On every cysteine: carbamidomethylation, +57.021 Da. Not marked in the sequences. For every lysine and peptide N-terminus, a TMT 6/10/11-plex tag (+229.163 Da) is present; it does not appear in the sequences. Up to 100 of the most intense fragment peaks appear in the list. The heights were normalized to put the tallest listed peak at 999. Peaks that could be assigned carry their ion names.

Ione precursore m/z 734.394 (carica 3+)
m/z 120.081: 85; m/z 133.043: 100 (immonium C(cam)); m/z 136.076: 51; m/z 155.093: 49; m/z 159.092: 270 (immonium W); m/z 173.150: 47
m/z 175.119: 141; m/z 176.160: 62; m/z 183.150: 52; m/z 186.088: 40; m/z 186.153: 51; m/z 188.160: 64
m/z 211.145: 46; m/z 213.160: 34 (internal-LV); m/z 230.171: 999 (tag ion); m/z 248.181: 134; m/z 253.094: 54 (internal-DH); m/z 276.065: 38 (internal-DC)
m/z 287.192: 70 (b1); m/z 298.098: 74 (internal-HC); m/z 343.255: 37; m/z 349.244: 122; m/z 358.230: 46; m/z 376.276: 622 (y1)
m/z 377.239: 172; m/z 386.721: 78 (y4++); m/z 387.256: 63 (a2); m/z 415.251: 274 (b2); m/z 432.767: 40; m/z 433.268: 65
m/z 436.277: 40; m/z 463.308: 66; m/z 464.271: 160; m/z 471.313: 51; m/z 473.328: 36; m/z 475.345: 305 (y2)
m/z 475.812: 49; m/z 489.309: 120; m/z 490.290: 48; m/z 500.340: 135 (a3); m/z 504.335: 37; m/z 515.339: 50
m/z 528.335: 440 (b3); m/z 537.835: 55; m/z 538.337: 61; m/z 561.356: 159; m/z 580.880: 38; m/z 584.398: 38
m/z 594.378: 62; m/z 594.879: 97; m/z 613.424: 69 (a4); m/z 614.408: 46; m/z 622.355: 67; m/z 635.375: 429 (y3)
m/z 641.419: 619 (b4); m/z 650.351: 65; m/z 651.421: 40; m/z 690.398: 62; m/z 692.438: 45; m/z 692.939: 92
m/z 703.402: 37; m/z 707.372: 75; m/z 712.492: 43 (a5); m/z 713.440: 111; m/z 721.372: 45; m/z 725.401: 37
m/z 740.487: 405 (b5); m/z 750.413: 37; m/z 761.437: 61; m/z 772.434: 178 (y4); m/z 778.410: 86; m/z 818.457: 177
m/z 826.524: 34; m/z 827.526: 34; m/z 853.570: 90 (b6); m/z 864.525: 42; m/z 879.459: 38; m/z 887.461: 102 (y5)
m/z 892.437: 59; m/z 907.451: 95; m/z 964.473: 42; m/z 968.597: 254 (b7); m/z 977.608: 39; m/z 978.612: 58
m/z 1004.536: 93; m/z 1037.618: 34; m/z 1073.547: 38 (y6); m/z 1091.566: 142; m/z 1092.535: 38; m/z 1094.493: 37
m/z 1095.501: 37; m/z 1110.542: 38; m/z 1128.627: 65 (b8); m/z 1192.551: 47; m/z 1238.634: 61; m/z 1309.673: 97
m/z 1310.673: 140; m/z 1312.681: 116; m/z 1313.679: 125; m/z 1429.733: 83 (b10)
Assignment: GQLLVLDCWDHCVK
Estimated probability: 99%
Lower-ranked matches: none found
PTMs: only the fixed ones; Chemical formula: C92[13C]8H159N23[15N]2O26S2; Calculated monoisotopic mass: 2200.1539 Da; Bonds covered: 13 of 13; Order taken from the database: none
Probable second peptide in the scan: LRVEHLPLLTIEPPSDSSVELSDR/4 at m/z 733.66, with y1 175.119, b5 864.525, y8 892.437, b6 977.608, y10 1094.493

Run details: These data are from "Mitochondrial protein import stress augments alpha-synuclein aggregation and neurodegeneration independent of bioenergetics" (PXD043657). In terms of species, the sample is from Mus musculus. Digestion enzyme: trypsin. Instrument for these spectra: Orbitrap Fusion Lumos.